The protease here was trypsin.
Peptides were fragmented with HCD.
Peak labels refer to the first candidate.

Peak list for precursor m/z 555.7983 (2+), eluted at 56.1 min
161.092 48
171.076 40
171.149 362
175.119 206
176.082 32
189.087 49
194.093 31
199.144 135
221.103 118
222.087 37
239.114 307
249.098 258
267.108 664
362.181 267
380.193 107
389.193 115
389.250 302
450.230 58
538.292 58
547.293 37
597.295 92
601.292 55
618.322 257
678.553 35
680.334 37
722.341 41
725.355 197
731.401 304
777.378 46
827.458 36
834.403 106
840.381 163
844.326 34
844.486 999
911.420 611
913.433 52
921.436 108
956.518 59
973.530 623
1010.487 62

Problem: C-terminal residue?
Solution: Arginine (R).

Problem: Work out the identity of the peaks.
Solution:
y_1 +R: 175.12
y_3 +TI: 389.25
y_5 +ND: 618.32
y_6 +I: 731.40
y_7 +L: 844.49
y_8 +E: 973.53
b_2 +HE: 267.11
b_3 +L: 380.19
b_6 +IND: 722.34
y_5-NH3: 601.29
y_7-NH3: 827.46
b_2-H2O: 249.10
b_3-H2O: 362.18
a_2: 239.11

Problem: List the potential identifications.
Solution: {"HELINDTIR": "firm, 99%"}
Likely co-fragmented peptide: VVADQFSSTR, charge 2, m/z 555.28; its peaks: b_2 199.14, y_4 450.23, y_5 597.30, y_6 725.36, b_8 834.40, y_7 840.38, y_8 911.42, y_9 1010.49